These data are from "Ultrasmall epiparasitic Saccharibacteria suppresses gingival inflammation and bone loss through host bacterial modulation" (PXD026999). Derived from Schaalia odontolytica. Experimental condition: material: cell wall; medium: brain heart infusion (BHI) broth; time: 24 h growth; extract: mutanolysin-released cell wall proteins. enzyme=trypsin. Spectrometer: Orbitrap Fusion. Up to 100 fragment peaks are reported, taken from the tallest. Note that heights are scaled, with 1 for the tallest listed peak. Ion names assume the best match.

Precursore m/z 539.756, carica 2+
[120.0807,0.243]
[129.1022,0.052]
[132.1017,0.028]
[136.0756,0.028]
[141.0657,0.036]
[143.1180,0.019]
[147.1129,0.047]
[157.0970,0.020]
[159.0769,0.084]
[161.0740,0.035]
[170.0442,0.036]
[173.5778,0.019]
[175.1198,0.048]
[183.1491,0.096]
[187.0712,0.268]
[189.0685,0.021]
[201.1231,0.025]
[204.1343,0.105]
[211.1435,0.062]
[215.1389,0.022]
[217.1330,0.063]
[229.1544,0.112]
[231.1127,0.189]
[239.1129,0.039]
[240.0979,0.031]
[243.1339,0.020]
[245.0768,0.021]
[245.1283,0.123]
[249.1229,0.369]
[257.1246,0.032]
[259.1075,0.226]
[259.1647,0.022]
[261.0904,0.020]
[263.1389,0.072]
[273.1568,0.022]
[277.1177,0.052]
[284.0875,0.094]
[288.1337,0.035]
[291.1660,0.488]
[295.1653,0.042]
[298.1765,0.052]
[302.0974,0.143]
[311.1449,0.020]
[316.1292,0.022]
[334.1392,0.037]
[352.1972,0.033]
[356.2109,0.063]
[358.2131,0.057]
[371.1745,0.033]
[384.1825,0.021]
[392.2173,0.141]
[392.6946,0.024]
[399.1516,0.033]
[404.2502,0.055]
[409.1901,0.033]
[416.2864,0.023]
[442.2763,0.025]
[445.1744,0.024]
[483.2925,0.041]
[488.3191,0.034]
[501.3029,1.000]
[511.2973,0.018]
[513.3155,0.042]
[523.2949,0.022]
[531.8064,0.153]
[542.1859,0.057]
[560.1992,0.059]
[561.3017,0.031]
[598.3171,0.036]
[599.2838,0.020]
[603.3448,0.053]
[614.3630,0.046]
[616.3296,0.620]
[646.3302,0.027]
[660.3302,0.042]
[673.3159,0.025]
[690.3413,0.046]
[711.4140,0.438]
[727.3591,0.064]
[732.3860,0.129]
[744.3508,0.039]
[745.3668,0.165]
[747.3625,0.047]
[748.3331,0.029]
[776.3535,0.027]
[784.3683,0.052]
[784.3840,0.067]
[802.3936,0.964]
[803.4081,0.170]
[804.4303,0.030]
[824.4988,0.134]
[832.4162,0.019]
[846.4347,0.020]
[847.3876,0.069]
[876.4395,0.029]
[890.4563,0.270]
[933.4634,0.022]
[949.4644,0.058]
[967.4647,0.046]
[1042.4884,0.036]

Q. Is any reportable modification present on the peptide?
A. Modifications to report: none.

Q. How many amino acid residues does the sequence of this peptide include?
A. Number of residues: 10.

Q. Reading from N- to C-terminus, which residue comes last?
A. Lysine [K].

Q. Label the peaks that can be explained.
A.
- y1 +K, 147.1129
- y2 +G, 204.1343
- y3 +S, 291.1660
- y4 +I, 404.2502
- y5 +P, 501.3029
- y6 +D, 616.3296
- y7 +E, 745.3668
- y8 +G, 802.3936
- y9 +F, 949.4644
- b2 +EF, 277.1177
- b3 +G, 334.1392
- y1-18, 129.1022
- y3-18, 273.1568
- y5-18, 483.2925
- y6-18, 598.3171
- y7-18, 727.3591
- y8-18, 784.3840
- y8-18^2, 392.6946
- b2-18, 259.1075
- b3-18, 316.1292
- b4-18, 445.1744
- b5-18, 560.1992
- a2, 249.1229
- GE-28 internal, 159.0769
- PI-28 internal, 183.1491
- GE internal, 187.0712
- IS internal, 201.1231
- PI internal, 211.1435
- ED internal, 245.0768
- GED-18 internal, 284.0875
- PIS internal, 298.1765
- GED internal, 302.0974
- GEDP internal, 399.1516
- F immonium, 120.0807

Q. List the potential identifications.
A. EFGEDPISGK
P(correct): 99%
Could also be: none found

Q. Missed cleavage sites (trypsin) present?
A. The peptide contains none.

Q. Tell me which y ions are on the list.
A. y1, y2, y3, y4, y5, y6, y7, y8 and y9.

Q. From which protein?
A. DNA topoisomerase 1 (topA, A0A0V8RZH2), residues 818 to 827.